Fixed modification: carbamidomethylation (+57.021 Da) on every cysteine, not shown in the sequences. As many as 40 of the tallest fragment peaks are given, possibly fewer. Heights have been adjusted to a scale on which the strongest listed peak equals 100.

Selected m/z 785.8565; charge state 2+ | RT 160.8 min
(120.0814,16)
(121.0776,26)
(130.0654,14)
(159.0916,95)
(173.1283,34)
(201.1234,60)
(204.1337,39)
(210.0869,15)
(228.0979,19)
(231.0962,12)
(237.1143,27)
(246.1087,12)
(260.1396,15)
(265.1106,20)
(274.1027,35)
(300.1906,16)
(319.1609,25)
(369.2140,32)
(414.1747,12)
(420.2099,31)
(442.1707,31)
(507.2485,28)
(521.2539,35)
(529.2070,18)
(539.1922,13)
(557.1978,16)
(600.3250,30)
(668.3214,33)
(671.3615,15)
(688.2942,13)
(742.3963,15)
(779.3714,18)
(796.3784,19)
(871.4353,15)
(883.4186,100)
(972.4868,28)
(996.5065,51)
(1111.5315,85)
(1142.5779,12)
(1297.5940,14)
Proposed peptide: N[+0.9840]GTWDLSQFTTDGK
Posterior probability: 98%
Modifications: deamidation on N1; Formula: C68H99N17O26; Monoisotopic mass: 1569.6947 Da; Intensity explained: 66%; Cleavages seen: 10 of 13; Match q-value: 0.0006; Observed mass: 1569.698 Da
Annotation:
883.4186  y8
159.0916  immonium W
1111.5315  y10
201.1234  int(LS)
996.5065  y9
204.1337  y2
521.2539  y5
274.1027  b3
173.1283  int(LS-CO)
668.3214  y6
420.2099  y4
442.1707  b4-H2O
319.1609  y3
796.3784  y7
779.3714  y7-NH3
120.0814  immonium F
557.1978  b5-H2O
1297.5940  y11
688.2942  b6
246.1087  a3

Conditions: The sample was taken from Physcomitrium patens. The digesting enzyme was trypsin. How were the spectra acquired? On Q Exactive, using HCD.